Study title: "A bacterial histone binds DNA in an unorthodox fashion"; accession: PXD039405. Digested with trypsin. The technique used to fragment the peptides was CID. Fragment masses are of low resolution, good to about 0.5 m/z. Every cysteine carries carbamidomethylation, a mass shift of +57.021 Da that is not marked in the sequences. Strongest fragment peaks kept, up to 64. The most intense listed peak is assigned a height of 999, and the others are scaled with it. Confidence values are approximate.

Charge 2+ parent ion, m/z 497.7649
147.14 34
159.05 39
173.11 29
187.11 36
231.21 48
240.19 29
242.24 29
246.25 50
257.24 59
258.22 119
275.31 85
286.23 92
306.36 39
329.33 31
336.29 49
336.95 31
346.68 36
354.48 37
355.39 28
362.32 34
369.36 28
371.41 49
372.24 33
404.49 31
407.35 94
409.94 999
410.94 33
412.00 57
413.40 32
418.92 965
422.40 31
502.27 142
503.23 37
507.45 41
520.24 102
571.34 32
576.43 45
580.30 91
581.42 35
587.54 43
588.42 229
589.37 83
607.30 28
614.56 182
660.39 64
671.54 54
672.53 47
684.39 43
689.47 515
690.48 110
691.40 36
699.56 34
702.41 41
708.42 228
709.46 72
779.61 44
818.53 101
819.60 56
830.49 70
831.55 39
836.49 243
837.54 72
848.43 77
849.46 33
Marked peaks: 147.14 = y1 +K | 275.31 = y2 +Q | 588.42 = y5 +ISL | 689.47 = y6 +T | 836.49 = y7 +M(ox) | 418.92 = y7²⁺ | 159.05 = b2 +SA | 407.35 = b4 +M(ox)T | 520.24 = b5 +I | 607.30 = b6 +S | 848.43 = b8 +LQ | 257.24 = y2-H2O | 258.22 = y2-NH3 | 571.34 = y5-NH3 | 671.54 = y6-H2O | 818.53 = y7-H2O | 409.94 = y7-H2O²⁺ | 502.27 = b5-H2O | 702.41 = b7-H2O | 830.49 = b8-H2O | 503.23 = b5-H2O iso1 | 589.37 = y5 iso1 | 690.48 = y6 iso1 | 819.60 = y7-H2O iso1 | 837.54 = y7 iso1 | 849.46 = b8 iso1
Candidate: SAM(ox)TISLQK
Estimated confidence: 99%
Elemental formula: C41H75N11O15S
Precursor mass error: -1.2 ppm
Bond coverage: 7 of 8
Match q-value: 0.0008
Source protein: thymidine phosphorylase (B9G79_00445, A0A1Z3N3V4)
Protein positions: 419-427
Protein's organism: Bdellovibrio bacteriovorus
Precursor neutral mass: 993.515 Da